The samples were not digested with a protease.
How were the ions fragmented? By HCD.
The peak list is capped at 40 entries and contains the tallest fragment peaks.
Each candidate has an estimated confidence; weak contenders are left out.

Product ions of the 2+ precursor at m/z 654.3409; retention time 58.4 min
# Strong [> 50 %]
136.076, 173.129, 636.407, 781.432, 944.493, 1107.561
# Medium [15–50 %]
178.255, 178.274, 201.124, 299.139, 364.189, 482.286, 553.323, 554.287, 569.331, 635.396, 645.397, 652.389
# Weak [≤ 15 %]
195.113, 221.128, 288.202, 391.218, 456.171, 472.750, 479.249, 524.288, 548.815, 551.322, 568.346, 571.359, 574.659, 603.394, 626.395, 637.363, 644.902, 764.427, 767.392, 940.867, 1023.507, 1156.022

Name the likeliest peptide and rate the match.
#1 TVYYEVAGHLR (99%)

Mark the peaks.
immonium Y = 136.076, a2 = 173.129, b2 = 201.124, y2 = 288.202, b3 = 364.189, y7^2 = 391.218, y8^2 = 472.750, y4 = 482.286, y5 = 553.323, y9^2 = 554.287, y6 = 652.389, y7 = 781.432, y8 = 944.493, y9 = 1107.561

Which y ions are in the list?
y2, y4, y5, y6, y7, y8 and y9.